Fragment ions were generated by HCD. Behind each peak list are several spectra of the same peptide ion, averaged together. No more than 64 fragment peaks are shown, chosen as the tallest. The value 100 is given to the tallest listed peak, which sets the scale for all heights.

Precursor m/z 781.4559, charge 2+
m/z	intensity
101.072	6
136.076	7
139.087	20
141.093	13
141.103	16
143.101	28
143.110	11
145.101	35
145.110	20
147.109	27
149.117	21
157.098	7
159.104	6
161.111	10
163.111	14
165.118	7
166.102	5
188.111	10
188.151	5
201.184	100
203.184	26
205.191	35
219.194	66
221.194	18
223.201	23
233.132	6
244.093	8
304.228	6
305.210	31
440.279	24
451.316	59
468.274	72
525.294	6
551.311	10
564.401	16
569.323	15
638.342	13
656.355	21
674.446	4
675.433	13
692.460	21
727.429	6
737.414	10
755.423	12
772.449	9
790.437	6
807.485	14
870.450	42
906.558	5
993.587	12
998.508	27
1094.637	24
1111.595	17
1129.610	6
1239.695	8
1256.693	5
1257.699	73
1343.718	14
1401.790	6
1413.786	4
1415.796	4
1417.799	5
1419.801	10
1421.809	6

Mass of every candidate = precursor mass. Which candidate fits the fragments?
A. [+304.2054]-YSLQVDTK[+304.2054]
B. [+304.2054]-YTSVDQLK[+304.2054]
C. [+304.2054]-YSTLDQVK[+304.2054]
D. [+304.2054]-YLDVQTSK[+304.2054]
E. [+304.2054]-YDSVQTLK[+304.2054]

Option B. The counts of b and y ions that match are 4 for A, 14 for B, 6 for C, 4 for D and 6 for E.

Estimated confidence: 99%
Marked peaks: 451.316 (y1) | 564.401 (y2) | 692.460 (y3) | 807.485 (y4) | 906.558 (y5) | 993.587 (y6) | 1094.637 (y7) | 468.274 (b1) | 569.323 (b2) | 656.355 (b3) | 755.423 (b4) | 870.450 (b5) | 998.508 (b6) | 1111.595 (b7) | 674.446 (y3-H2O) | 675.433 (y3-NH3) | 551.311 (b2-H2O) | 638.342 (b3-H2O) | 737.414 (b4-H2O) | 440.279 (a1) | 727.429 (a4) | 772.449 (parent-H2O²⁺) | 101.072 (Imm-Q) | 136.076 (Imm-Y) | 305.210 (tag ion)